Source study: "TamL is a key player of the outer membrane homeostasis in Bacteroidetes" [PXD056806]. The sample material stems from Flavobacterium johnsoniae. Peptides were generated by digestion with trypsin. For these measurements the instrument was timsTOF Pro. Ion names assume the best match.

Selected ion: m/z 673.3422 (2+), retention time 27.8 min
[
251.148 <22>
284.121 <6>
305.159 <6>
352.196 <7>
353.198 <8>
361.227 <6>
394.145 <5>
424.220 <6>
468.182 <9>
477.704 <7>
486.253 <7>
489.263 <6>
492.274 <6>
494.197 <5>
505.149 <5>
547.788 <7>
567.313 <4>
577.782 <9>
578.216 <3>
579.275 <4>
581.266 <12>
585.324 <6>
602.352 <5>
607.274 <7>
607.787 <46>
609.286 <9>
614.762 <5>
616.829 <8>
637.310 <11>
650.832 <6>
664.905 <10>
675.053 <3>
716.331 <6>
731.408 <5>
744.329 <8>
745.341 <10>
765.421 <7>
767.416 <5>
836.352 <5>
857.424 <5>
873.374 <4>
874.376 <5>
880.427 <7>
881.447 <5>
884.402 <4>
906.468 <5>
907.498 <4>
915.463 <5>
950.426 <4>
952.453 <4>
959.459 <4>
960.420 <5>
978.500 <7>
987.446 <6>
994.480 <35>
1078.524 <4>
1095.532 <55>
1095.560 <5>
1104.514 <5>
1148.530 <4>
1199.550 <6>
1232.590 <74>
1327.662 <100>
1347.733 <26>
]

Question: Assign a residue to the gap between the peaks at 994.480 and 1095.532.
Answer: Observed 101.052, residue mass 101.048, matched to threonine (T).

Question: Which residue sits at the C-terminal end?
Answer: Lysine, i.e. K.

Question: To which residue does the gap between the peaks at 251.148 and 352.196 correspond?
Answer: With a residue mass of 101.048, threonine (T) matches the gap of 101.048.

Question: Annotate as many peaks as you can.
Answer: 489.263 y4 | 602.352 y5 +I | 765.421 y6 +Y | 880.427 y7 +D | 994.480 y8 +N | 1095.532 y9 +T | 1232.590 y10 +H | 251.148 b2 +IH | 352.196 b3 +T | 581.266 b5 +ND | 744.329 b6 +Y | 857.424 b7 +I | 1199.550 b10 +ENV | 585.324 y5-NH3 | 1078.524 y9-NH3 | 607.787 y10-H2O++ | 716.331 a6 | 468.182 internal HTND

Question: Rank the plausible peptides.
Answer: IHTNDYIENVK
Confidence in the match: 99%